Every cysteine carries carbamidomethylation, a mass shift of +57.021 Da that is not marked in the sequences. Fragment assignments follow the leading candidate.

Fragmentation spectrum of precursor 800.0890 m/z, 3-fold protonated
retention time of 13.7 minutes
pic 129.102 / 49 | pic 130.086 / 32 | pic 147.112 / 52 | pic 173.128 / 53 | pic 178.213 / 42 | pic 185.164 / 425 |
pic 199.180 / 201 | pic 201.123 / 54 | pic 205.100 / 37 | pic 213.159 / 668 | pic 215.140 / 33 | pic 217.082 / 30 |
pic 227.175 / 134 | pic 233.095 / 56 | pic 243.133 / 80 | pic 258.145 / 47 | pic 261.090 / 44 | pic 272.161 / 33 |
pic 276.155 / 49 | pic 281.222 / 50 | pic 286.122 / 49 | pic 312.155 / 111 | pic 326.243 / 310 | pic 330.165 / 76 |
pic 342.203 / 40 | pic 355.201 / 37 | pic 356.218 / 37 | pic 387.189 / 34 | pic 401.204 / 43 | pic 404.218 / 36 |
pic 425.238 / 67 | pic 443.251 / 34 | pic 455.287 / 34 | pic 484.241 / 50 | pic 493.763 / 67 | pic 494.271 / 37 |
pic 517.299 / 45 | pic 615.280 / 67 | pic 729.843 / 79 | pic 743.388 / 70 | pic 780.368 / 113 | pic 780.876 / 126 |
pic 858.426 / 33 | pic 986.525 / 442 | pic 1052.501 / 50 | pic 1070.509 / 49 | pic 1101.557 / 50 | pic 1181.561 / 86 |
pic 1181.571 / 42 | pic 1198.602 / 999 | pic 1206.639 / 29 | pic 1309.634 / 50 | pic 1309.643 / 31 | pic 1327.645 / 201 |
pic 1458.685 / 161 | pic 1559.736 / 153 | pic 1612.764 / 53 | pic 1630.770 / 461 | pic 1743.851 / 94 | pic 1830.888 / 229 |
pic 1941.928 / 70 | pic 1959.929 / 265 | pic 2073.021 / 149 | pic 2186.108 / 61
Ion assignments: y1-H2O (129.102), y1-NH3 (130.086), y1 (147.112), int(SL-CO) (173.128), a2 (185.164), int(LL-CO) (199.180), int(SL) (201.123), int(TM-CO) (205.100), b2 (213.159), int(IE-CO) (215.140), int(ES) (217.082), int(LL) (227.175), int(TM) (233.095), int(IE) (243.133), y2-H2O (258.145), int(ME) (261.090), int(SLA) (272.161), y2 (276.155), int(IES-H2O) (312.155), b3 (326.243), int(IES) (330.165), int(LIE) (356.218), y3-NH3 (387.189), int(ESLA) (401.204), y3 (404.218), int(LIES) (443.251), y8++ (493.763), y4 (517.299), y12++ (729.843), y6 (743.388), y13++ (780.368), y13++ 13C (780.876), y8 (986.525), y9 (1101.557), y10-NH3 (1181.571), y10 (1198.602), y11-H2O (1309.643), y11 (1327.645), y12 (1458.685), y13 (1559.736), y14-H2O (1612.764), y14 (1630.770), y15 (1743.851), y16 (1830.888), y17-H2O (1941.928), y17 (1959.929), y18 (2073.021), y19 (2186.108)
Proposed peptide: VLLIESLATMEPDSRPELQEK
ID confidence: confident
Lower-ranked matches: none found
Mods: none; Molecular formula: C104H176N26O36S; Theoretical neutral mass: 2397.2461 Da; Intensity explained: 90%

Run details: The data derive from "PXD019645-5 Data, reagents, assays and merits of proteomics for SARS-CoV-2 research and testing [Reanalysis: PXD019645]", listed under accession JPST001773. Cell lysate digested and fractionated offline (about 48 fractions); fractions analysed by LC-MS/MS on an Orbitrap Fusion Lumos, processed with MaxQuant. Digest: trypsin. Source instrument: Orbitrap Fusion Lumos.